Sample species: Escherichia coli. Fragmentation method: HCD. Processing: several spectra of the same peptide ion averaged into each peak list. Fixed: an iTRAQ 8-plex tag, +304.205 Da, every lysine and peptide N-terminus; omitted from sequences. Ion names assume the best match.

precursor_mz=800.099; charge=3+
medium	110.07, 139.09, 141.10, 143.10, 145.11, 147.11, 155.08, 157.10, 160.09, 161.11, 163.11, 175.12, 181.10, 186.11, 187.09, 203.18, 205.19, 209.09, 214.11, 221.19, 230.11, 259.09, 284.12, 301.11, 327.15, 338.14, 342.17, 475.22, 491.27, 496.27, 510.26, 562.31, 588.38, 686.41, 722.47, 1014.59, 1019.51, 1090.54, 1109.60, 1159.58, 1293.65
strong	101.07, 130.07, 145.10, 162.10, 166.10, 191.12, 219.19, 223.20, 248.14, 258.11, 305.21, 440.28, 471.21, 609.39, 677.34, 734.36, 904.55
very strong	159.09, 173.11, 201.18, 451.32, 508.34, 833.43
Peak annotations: 101.07 is imm Q, 159.09 is imm W, 301.11 is internal GDQ, 305.21 is tag ion, 451.32 is y(1), 491.27 is b(2), 508.34 is y(2), 562.31 is b(3), 609.39 is y(3), 722.47 is y(4), 1109.60 is y(8)
Proposed peptide: GEANGVWASLSGDQLTGK
Assignment confidence: 0.90
Competing matches: none
Modifications: only the fixed ones; Elemental formula: C90[13C]14H168N28[15N]2O34; Theoretical neutral mass: 2397.2750 Da